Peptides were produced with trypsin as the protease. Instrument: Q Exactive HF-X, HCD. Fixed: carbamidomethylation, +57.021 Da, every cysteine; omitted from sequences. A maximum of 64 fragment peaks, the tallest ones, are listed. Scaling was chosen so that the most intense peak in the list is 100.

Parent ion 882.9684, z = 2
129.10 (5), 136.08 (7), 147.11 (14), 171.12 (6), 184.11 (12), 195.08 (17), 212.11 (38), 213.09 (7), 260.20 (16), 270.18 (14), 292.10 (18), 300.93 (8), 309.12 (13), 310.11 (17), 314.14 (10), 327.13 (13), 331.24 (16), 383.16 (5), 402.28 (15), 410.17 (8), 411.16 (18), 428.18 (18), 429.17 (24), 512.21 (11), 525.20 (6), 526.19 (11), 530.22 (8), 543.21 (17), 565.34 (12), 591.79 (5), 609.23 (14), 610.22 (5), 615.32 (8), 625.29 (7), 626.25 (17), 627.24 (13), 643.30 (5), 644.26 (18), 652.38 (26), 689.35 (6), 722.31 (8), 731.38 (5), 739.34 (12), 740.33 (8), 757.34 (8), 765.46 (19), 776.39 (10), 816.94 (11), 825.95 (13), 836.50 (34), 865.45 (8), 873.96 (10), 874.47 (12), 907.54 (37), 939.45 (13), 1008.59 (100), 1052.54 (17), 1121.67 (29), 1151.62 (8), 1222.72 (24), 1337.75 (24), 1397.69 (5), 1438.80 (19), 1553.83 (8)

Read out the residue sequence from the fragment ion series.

Since the precursor at m/z 882.9684 has charge 2+, its neutral mass is 1763.922 Da.

y series read C-terminus first; origin at water plus a proton (19.018):
y1 147.11: +128.09 = K
y2 260.20: +113.09 = L/I
y3 331.24: +71.04 = A
y4 402.28: +71.04 = A
y5 565.34: +163.06 = Y
y6 652.38: +87.04 = S
y7 765.46: +113.08 = L/I
y8 836.50: +71.04 = A
y9 907.54: +71.04 = A
y10 1008.59: +101.05 = T
y11 1121.67: +113.08 = L/I
y12 1222.72: +101.05 = T
y13 1337.75: +115.03 = D
y14 1438.80: +101.05 = T
y15 1553.83: +115.03 = D
Last y -> MH+ (whole peptide): 211.10 = a gap that may be N + P (this step gives no order)

b series, N-terminal residue first, counted from a proton (1.007):
b2 212.11: +211.10 = a gap that may be N + P (this step gives no order)
b3 327.13: +115.02 = D
b4 428.18: +101.05 = T
b5 543.21: +115.03 = D
b6 644.26: +101.05 = T
b7 757.34: +113.08 = L/I

Putting the steps together: (211.10 Da)DTDTLTAALSYAALK. This is not a full sequence. L = Leu or Ile.

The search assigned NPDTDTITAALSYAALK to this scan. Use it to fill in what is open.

- NP: calculated 211.096, observed 211.10
Total: 1763.894 Da calculated, 1763.922 Da from the precursor.

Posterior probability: 99%
Labelled peaks: 129.10 = y1-18 | 136.08 = imm. Y | 147.11 = y1 | 184.11 = a2 | 195.08 = b2-17 | 212.11 = b2 | 213.09 = internal PD | 260.20 = y2 | 309.12 = b3-18 | 310.11 = b3-17 | 314.14 = internal PDT | 327.13 = b3 | 331.24 = y3 | 402.28 = y4 | 410.17 = b4-18 | 411.16 = b4-17 | 428.18 = b4 | 429.17 = internal PDTD | 525.20 = b5-18 | 526.19 = b5-17 | 530.22 = internal PDTDT | 543.21 = b5 | 565.34 = y5 | 626.25 = b6-18 | 643.30 = internal PDTDTI | 644.26 = b6 | 652.38 = y6 | 739.34 = b7-18 | 740.33 = b7-17 | 757.34 = b7 | 765.46 = y7 | 816.94 = y16-18^2 | 825.95 = y16^2 | 836.50 = y8 | 873.96 = parent-18^2 | 874.47 = parent-18^2 iso1 | 907.54 = y9 | 1008.59 = y10 | 1121.67 = y11 | 1222.72 = y12 | 1337.75 = y13 | 1438.80 = y14 | 1553.83 = y15
Further peaks fit a co-eluting peptide: GLVVDMVIYSGEGADIK, 2+, precursor 883.47. Ions: 171.12 = b2 | 270.18 = b3 | 689.35 = y7 | 776.39 = y8 | 939.45 = y9 | 1052.54 = y10 | 1151.62 = y11 | 1397.69 = y13